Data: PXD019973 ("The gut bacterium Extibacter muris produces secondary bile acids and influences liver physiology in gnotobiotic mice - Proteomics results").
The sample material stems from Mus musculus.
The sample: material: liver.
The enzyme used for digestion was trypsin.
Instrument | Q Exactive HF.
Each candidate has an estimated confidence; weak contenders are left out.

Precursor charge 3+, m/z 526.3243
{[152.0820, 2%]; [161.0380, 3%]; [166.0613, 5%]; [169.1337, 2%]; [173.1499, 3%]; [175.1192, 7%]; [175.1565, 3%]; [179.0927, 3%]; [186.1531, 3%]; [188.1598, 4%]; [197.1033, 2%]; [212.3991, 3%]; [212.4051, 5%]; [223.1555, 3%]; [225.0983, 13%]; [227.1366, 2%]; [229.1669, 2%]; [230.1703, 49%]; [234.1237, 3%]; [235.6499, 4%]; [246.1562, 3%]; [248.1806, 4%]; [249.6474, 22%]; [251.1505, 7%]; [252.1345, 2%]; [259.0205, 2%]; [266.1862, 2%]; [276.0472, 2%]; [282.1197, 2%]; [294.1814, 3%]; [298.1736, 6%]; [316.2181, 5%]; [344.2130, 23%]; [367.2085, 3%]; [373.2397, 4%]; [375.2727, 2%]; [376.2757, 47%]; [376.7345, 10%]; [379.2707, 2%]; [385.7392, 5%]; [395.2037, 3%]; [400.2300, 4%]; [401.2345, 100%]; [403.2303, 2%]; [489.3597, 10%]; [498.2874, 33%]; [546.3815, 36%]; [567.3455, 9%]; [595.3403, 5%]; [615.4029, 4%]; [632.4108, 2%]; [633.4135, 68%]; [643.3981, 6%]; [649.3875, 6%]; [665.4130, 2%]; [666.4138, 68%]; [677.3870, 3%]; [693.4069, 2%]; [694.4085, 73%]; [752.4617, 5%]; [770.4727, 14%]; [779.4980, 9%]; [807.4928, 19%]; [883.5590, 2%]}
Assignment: (tmt)-NGPPVIHSGIK(tmt)
Estimated confidence: almost certain
Other candidates: -
Modified residues: a TMT 6/10/11-plex tag on the N-terminus and a TMT 6/10/11-plex tag on K11
Elemental formula: C66[13C]8H123N17[15N]2O18
Calculated monoisotopic mass: 1575.9503 Da
Matched intensity: 83%
Bond coverage: 10 of 10
Protein match: Uricase (Uox, P25688)
Protein positions: 148-158
Taxon: Mus musculus
Order not shown by the fragments: none
Fragment annotation:
{[152.0820, 2%] = ?; [161.0380, 3%] = ?; [166.0613, 5%] = ?; [169.1337, 2%] = ?; [173.1499, 3%] = ?; [175.1192, 7%] = ?; [175.1565, 3%] = ?; [179.0927, 3%] = ?; [186.1531, 3%] = ?; [188.1598, 4%] = ?; [197.1033, 2%] = int(HS-CO); [212.3991, 3%] = ?; [212.4051, 5%] = ?; [223.1555, 3%] = int(IH-CO); [225.0983, 13%] = int(HS); [227.1366, 2%] = ?; [229.1669, 2%] = ?; [230.1703, 49%] = cleaved tag; [234.1237, 3%] = ?; [235.6499, 4%] = ?; [246.1562, 3%] = ?; [248.1806, 4%] = ?; [249.6474, 22%] = ?; [251.1505, 7%] = int(IH); [252.1345, 2%] = int(GPP); [259.0205, 2%] = ?; [266.1862, 2%] = ?; [276.0472, 2%] = ?; [282.1197, 2%] = int(HSG); [294.1814, 3%] = int(PPV); [298.1736, 6%] = ?; [316.2181, 5%] = a1+; [344.2130, 23%] = b1+; [367.2085, 3%] = ?; [373.2397, 4%] = a2+; [375.2727, 2%] = ?; [376.2757, 47%] = y1+; [376.7345, 10%] = y5-H2O++; [379.2707, 2%] = ?; [385.7392, 5%] = y5++; [395.2037, 3%] = int(IHSG); [400.2300, 4%] = ?; [401.2345, 100%] = b2+; [403.2303, 2%] = ?; [489.3597, 10%] = y2+; [498.2874, 33%] = b3+; [546.3815, 36%] = y3+; [567.3455, 9%] = a4+; [595.3403, 5%] = b4+; [615.4029, 4%] = y4-H2O+; [632.4108, 2%] = ?; [633.4135, 68%] = y4+; [643.3981, 6%] = ?; [649.3875, 6%] = ?; [665.4130, 2%] = ?; [666.4138, 68%] = a5+; [677.3870, 3%] = b5-NH3+; [693.4069, 2%] = ?; [694.4085, 73%] = b5+; [752.4617, 5%] = y5-H2O+; [770.4727, 14%] = y5+; [779.4980, 9%] = a6+; [807.4928, 19%] = b6+; [883.5590, 2%] = y6+}